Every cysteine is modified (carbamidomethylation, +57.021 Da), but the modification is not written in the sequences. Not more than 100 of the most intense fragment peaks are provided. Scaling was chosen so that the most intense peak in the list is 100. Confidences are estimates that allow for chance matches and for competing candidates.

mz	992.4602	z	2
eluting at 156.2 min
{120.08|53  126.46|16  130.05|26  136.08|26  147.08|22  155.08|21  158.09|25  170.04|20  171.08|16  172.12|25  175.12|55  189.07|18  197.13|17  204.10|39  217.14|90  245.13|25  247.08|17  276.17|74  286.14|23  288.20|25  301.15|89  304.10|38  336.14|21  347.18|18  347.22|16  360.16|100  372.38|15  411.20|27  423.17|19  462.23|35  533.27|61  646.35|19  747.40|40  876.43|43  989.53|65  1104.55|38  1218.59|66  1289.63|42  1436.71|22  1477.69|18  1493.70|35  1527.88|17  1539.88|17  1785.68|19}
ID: MLDMGFANDIETIAGETR (secure)
Monoisotopic mass: 1982.9078 Da; Bond coverage: 15 of 17; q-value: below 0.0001; Species: Proteus mirabilis; Precursor neutral mass: 1982.906 Da; Order taken from the database: M1-L2, G15-E16
Peaks accounted for: 120.08 (Imm-F), 158.09 (y1-NH3), 175.12 (y1), 189.07 (internal MG), 217.14 (a2), 245.13 (b2), 247.08 (internal DM), 276.17 (y2), 304.10 (internal DMG), 336.14 (internal MGF), 360.16 (b3), 462.23 (y4), 533.27 (y5), 646.35 (y6), 747.40 (y7), 876.43 (y8), 989.53 (y9), 1104.55 (y10), 1218.59 (y11), 1289.63 (y12), 1436.71 (y13), 1493.70 (y14)

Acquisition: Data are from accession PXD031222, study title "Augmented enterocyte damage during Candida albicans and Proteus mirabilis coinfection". Species listed for the study: Candida albicans and Proteus mirabilis HI4320. Conditions of this sample: strain: HI4320; medium: KBM cell culture medium; treatment: none (unconditioned medium); time: 5 h. enzyme=trypsin. These spectra were measured on Q Exactive HF.